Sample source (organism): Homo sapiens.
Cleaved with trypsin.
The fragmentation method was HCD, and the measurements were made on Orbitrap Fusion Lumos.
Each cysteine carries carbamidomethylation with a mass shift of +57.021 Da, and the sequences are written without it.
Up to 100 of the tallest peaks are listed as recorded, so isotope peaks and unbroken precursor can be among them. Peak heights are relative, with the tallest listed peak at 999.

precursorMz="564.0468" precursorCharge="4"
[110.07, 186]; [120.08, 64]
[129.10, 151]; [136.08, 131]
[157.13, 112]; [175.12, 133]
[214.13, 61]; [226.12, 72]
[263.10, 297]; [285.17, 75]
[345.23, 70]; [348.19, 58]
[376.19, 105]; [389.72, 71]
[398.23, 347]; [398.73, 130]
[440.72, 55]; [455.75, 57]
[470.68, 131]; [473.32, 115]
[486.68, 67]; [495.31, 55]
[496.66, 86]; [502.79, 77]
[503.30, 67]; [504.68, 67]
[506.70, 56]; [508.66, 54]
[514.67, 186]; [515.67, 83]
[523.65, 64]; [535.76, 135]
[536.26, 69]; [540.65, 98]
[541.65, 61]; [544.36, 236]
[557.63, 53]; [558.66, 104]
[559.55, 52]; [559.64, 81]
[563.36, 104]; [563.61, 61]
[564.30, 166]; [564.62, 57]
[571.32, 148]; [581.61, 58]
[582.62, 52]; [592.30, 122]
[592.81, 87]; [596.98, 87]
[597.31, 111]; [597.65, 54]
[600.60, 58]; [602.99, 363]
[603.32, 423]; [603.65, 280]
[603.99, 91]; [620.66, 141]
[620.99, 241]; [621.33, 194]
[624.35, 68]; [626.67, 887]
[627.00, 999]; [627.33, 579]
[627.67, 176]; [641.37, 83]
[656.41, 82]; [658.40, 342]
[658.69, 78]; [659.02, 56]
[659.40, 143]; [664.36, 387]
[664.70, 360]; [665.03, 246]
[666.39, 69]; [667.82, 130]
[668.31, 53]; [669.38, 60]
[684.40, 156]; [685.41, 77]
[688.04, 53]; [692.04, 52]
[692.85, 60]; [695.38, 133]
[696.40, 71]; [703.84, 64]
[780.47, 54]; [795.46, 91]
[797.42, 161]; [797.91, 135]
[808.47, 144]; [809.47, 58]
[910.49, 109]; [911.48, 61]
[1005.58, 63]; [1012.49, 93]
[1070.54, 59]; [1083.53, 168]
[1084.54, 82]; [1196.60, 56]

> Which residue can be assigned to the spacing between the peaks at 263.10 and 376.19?
Spacing 113.09 -> leucine or isoleucine (L/I), residue mass 113.08.

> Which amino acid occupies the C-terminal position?
R, that is, arginine.

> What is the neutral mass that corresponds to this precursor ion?
That works out to 2252.158 Da: (m/z − 1.00728) × 4.

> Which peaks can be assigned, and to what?
175.12 (y1), 345.23 (y3), 473.32 (y4), 544.36 (y5), 658.40 (y6), 795.46 (y7), 398.23 (y7++), 910.49 (y8), 455.75 (y8++), 535.76 (y9++), 592.30 (y10++), 797.42 (y14++), 602.99 (y16+++), 626.67 (y17+++), 664.36 (y18+++), 688.04 (y19+++), 263.10 (b2), 376.19 (b3), 641.37 (y6-NH3), 389.72 (y7-NH3++), 348.19 (a3), 559.55 (precursor-H2O++++), 214.13 (int(GR)), 285.17 (int(AGR)), 110.07 (immonium H), 136.08 (immonium Y), 398.73 (y7++ isotope), 536.26 (y9++ isotope), 592.81 (y10++ isotope), 603.32 (y16+++ isotope), 603.65 (y16+++ 2nd isotope), 603.99 (y16+++ 3rd isotope), 627.00 (y17+++ isotope), 627.33 (y17+++ 2nd isotope), 627.67 (y17+++ 3rd isotope), 659.40 (y6 isotope), 664.70 (y18+++ isotope), 665.03 (y18+++ 2nd isotope), 797.91 (y14++ isotope)

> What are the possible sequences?
- [Formyl]-YALAGRPLAELCDHNAKVAR	0.85